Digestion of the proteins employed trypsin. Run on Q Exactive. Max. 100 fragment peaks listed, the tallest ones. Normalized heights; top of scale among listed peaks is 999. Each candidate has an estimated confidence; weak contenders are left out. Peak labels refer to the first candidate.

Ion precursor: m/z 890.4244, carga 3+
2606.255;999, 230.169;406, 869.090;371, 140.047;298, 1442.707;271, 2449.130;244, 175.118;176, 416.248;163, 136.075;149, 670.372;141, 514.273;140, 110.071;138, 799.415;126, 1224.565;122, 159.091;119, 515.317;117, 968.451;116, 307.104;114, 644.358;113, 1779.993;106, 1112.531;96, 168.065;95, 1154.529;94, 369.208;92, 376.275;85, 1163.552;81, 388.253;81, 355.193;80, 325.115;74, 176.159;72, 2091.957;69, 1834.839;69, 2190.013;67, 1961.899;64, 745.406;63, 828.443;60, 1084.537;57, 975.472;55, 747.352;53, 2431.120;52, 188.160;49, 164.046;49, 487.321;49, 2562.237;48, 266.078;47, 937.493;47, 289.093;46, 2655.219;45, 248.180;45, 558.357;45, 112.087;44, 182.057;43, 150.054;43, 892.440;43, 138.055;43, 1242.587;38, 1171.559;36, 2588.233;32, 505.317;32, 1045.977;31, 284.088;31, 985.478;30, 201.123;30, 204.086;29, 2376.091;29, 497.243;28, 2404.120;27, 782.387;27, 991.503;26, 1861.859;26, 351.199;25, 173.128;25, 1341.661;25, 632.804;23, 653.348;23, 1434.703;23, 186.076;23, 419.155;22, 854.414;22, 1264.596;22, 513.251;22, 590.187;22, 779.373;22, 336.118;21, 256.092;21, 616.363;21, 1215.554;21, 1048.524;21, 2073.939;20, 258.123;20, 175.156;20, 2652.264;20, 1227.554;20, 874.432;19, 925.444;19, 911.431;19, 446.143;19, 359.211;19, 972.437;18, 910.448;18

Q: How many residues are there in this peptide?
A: Residues: 20.

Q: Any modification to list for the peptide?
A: Yes - a TMT 6/10/11-plex tag on the N-terminus and oxidation on M5.

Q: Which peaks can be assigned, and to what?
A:
175.118  y1 +R
514.273  y4 +PNQ
670.372  y5 +R
799.415  y6 +E
985.478  y8 +GE
1171.559  y9 +W
1242.587  y10 +A
1341.661  y11 +V
1442.707  y12 +T
779.373  y13²⁺ +D
416.248  b1 +[TMT6plex]-W
515.317  b2 +V
644.358  b3 +E
745.406  b4 +T
892.440  b5 +M[Oxidation]
1112.531  b7 +YG
1227.554  b8 +D
497.243  y4-NH3
653.348  y5-NH3
782.387  y6-NH3
910.448  y7-H2O
911.431  y7-NH3
968.451  y8-NH3
1154.529  y9-NH3
1961.899  y17-CH4SO
2190.013  y19-CH4SO
828.443  b5-CH4SO
874.432  b5-H2O
991.503  b6-CH4SO
1048.524  b7-CH4SO
1163.552  b8-CH4SO
1264.596  b9-CH4SO
1434.703  b11-CH4SO
388.253  a1
487.321  a2
616.363  a3
869.090  parent-CH4SO³⁺
336.118  internal YGD
112.087  R-NH3 immonium
136.075  Y immonium
159.091  W immonium
230.169  whole tag

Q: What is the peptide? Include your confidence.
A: [TMT6plex]-WVETM[Oxidation]YGDTVAWGEERPNQR (secure)

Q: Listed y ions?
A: y1, y4, y5, y6, y8, y9, y10, y11, y12 and y13.

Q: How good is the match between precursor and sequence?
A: -1.1 ppm, based on a calculated m/z of 890.4254.

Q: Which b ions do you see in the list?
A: b1, b2, b3, b4, b5, b7 and b8.